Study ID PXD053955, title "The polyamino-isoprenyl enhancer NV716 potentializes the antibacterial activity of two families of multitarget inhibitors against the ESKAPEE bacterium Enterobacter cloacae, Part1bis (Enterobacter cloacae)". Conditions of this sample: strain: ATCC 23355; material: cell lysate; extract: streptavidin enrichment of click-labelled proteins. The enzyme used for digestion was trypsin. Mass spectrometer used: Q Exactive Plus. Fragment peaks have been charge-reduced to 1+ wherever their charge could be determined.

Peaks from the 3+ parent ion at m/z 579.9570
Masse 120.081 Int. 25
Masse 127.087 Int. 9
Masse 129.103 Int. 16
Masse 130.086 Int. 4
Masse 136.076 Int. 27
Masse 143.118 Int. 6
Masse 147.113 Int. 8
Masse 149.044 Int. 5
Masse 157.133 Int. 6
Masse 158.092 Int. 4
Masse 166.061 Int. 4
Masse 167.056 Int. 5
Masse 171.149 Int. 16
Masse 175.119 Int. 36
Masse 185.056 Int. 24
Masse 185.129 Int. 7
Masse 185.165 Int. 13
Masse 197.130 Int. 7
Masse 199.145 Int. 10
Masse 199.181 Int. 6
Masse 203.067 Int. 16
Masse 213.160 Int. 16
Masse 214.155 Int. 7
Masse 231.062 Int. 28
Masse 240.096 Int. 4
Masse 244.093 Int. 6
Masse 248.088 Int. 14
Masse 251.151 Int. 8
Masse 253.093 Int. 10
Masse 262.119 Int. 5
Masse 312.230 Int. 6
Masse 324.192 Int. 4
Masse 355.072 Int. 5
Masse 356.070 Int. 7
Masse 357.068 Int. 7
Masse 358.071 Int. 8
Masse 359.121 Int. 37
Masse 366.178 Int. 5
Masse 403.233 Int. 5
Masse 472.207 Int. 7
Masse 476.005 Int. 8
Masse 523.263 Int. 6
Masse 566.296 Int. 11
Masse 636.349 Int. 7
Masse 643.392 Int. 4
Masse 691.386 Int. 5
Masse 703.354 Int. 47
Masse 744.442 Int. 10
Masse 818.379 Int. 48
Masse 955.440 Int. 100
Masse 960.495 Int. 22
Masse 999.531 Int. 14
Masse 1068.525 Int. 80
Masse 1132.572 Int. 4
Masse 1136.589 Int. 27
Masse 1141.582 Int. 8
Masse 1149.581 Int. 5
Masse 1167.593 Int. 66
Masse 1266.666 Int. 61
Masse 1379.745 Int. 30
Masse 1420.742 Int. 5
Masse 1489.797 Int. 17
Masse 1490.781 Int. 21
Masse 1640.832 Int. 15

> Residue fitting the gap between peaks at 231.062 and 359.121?
Measured gap 128.059 versus residue mass 128.059: a match to glutamine (Q).

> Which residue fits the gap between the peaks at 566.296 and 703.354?
The match is histidine (H): gap 137.058, residue mass 137.059.

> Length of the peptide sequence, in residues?
A total of 14 residues.

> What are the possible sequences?
DDQLVVLHDHYLDR
ID confidence: 99%

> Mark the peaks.
136.076: immonium Y; 158.092: y1-NH3; 171.149: internal VV-CO; 175.119: y1; 185.165: internal LV-CO; 199.145: internal VV; 203.067: a2; 213.160: internal LV; 231.062: b2; 244.093: internal DQ; 251.151: internal LH; 253.093: internal HD; 312.230: internal LVV; 359.121: b3; 366.178: internal LHD; 403.233: y3; 472.207: b4; 566.296: y4; 703.354: y5; 818.379: y6; 955.440: y7; 1068.525: y8; 1149.581: y9-H2O; 1167.593: y9; 1266.666: y10; 1379.745: y11; 1489.797: y12-H2O; 1490.781: y12-NH3

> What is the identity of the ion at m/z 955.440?
It is y7 at m/z 955.440: the last 7 residues (HDHYLDR), charge 1+.